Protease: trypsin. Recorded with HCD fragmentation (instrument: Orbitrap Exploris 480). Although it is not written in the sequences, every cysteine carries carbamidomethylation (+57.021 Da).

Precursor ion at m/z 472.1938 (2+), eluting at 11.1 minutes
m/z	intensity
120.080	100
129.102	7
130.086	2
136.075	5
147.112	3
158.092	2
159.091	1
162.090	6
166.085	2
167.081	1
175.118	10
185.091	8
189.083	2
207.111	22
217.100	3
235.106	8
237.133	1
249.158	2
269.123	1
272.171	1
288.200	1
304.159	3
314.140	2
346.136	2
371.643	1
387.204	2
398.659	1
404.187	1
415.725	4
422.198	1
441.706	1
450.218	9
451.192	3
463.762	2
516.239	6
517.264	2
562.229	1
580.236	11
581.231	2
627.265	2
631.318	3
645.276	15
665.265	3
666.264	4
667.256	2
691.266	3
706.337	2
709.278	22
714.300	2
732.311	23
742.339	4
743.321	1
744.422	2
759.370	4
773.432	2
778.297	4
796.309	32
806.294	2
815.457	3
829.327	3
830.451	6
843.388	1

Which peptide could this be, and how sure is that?
FSEEM[Oxidation]ER
Match probability: 0.99

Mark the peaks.
175.12 [y(1)] | 304.16 [y(2)] | 451.19 [y(3)] | 580.24 [y(4)] | 709.28 [y(5)] | 796.31 [y(6)] | 398.66 [y(6)++] | 235.11 [b(2)] | 158.09 [y(1)-NH3] | 516.24 [y(4)-CH4SO] | 562.23 [y(4)-H2O] | 645.28 [y(5)-CH4SO] | 691.27 [y(5)-H2O] | 732.31 [y(6)-CH4SO] | 778.30 [y(6)-H2O] | 346.14 [b(3)-H2O] | 207.11 [a(2)] | 120.08 [F immonium]

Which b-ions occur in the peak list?
b2.

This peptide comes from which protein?
HoloCentric chromosome binding Protein (hcp-1, O76447), residues 382 to 388.